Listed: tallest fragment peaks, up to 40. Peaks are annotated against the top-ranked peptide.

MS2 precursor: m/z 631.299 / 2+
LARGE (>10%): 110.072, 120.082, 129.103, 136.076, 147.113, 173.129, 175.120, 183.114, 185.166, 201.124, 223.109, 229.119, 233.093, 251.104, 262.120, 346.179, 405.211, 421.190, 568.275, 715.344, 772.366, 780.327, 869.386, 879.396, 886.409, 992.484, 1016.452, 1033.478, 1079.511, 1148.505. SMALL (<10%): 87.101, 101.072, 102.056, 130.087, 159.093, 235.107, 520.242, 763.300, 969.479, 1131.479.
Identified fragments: 175.120 -> y1, 405.211 -> y3, 568.275 -> y4, 715.344 -> y5, 772.366 -> y6, 886.409 -> y7, 1033.478 -> y8, 1148.505 -> y9, 229.119 -> b2, 869.386 -> y7-NH3, 1016.452 -> y8-NH3, 1131.479 -> y9-NH3, 201.124 -> a2, 262.120 -> internal-FN, 102.056 -> imm(E), 120.082 -> imm(F), 136.076 -> imm(Y)
Call: LDFNGFYTER, very strong
Modifications: none; Source protein: Gamma-tubulin complex component 2 (TUBGCP2, Q9BSJ2); Taxon: Homo sapiens; Residues whose order the peaks leave open: T8-E9

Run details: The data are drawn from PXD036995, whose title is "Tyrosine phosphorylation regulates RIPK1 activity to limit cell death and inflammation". The sample under study is from Homo sapiens. The study asks how tyrosine phosphorylation of RIPK1 regulates TNF-induced cell death and inflammation. For the proteomics part, Flag-tagged human RIPK1 was overexpressed in HEK293T cells and immunoprecipitated to identify associated proteins, including candidate kinases, by LC-MS/MS of excised gel bands. The sample: strain: HEK293T; material: cells; genotype: overexpression of Flag-tagged human RIPK1; treatment: anti-Flag pull-down of Flag-RIPK1; extract: anti-Flag immunoprecipitate, in-gel tryptic digest. Proteins were cut into peptides with trypsin. The instrument in this experiment was Orbitrap Fusion; ions were fragmented by HCD.